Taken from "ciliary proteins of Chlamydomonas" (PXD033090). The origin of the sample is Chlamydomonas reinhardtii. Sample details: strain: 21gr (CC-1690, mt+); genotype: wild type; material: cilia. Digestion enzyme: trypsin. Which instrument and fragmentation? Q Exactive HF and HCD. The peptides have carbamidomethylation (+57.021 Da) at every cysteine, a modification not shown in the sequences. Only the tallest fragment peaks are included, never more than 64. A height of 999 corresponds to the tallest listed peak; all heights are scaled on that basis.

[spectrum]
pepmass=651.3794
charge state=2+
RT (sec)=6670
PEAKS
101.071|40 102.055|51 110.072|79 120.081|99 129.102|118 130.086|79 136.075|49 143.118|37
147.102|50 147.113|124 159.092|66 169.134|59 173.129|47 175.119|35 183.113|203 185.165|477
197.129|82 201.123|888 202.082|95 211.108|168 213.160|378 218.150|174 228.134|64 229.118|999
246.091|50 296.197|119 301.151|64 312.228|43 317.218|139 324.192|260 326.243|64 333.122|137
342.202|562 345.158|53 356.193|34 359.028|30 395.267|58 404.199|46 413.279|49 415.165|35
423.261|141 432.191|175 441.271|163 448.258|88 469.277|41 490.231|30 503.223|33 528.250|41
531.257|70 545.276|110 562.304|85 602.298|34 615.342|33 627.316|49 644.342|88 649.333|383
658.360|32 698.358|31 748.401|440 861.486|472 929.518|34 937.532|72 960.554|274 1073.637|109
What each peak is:
147.113  y1
218.150  y2
317.218  y3
448.258  y4
562.304  y5
649.333  y6
748.401  y7
861.486  y8
960.554  y9
1073.637  y10
229.118  b2
342.202  b3
441.271  b4
129.102  y1-H2O
130.086  y1-NH3
545.276  y5-NH3
211.108  b2-H2O
324.192  b3-H2O
423.261  b4-H2O
102.055  a1
201.123  a2
413.279  a4
185.165  internal-VI-CO
202.082  internal-SN
213.160  internal-VI
246.091  internal-NM
301.151  internal-VSN
312.228  internal-VIV
326.243  internal-IVL
333.122  internal-SNM
345.158  internal-NMV
432.191  internal-VSNM
ID: EVIVLVSNMVAK - 99%
Elemental formula: C58H104N14O17S
Source protein: Pyruvate kinase (CHLRE_05g234700v5, A0A2K3DST4)
Protein positions: 1731-1742
Species: Chlamydomonas reinhardtii
Precursor neutral mass: 1300.744 Da